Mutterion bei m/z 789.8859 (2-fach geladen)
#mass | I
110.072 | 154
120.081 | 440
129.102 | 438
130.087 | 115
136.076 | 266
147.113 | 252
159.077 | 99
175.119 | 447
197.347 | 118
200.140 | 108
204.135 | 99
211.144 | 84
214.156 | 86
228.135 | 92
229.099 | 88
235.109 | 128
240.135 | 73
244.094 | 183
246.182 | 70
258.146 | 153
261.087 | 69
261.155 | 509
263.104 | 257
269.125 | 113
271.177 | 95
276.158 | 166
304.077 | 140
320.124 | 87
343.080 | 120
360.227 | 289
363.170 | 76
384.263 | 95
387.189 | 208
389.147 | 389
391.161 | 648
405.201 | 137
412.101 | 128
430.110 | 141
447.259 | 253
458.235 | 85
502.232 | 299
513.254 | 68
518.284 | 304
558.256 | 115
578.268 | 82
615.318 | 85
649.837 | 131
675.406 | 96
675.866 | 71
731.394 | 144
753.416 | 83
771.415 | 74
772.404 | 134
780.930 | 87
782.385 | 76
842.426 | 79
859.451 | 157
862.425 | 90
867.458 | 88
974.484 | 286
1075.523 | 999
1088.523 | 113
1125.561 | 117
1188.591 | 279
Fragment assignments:
- 147.113: y1 +K
- 276.158: y2 +E
- 405.201: y3 +E
- 518.284: y4 +L
- 731.394: y6 +NV
- 859.451: y7 +Q
- 974.484: y8 +D
- 1075.523: y9 +T
- 1188.591: y10 +I
- 263.104: b2 +FD
- 391.161: b3 +Q
- 129.102: y1-H2O
- 130.087: y1-NH3
- 258.146: y2-H2O
- 387.189: y3-H2O
- 842.426: y7-NH3
- 649.837: y11-H2O 2+
- 235.109: a2
- 363.170: a3
- 244.094: int. DQ
- 120.081: immonium F
Top hit: FDQITDQNVLEEK
Estimated confidence: 99%
Modified residues: none
Molecular formula: C68H107N17O26
Theoretical neutral mass: 1577.7573 Da
Error: -0.0 ppm
Share of listed intensity explained: 48%
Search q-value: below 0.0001
Stretches of unproven order: F1-D2, N8-V9

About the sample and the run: The sample under study is from Maribacter sp. MAR_2009_72. Sample conditions: strain: MAR_2009_72 (DSM 29384); material: cells; medium: HaHa_100V with 0.3 g/L casamino acids; treatment: galactose; dose: 2 g/L; time: harvest at OD600 0.25. Proteolytic enzyme: trypsin. Tandem mass spectra were obtained on Q Exactive HF by means of HCD fragmentation.